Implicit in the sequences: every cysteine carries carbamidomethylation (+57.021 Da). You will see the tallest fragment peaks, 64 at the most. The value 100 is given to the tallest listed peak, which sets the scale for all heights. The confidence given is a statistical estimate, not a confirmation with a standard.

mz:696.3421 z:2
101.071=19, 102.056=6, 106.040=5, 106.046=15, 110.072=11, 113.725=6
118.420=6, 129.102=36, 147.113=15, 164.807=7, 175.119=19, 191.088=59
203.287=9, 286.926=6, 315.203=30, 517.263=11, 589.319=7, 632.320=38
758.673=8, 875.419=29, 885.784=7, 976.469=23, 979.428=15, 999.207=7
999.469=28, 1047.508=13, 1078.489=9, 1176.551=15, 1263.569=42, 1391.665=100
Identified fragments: 175.119 y1 +R, 976.469 y10, 1047.508 y11 +A, 1176.551 y12 +E, 517.263 b5, 875.419 b9, 102.056 E immonium
What it could be:
* KSEATGTEAVEGGR [99%]
Monoisotopic mass: 1390.6688 Da | Intensity explained: 20% | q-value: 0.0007 | From protein: DNA polymerase I (polA2, A0ABY3Z8J2) | Location: 8-21 | Neutral mass: 1390.670 Da | Order not fixed by the main ion series: K1-S2, G6-A9, V10-G13

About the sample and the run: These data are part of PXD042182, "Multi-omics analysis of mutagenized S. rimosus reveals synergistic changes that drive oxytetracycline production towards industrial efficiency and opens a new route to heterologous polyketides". The sample was prepared from Streptomyces rimosus subsp. rimosus. Conditions of this sample: material: cells. Enzyme: trypsin. Measured on Q Exactive HF. These are deconvoluted peaks, so an ion of higher charge, the precursor included, can appear at its 1+ m/z.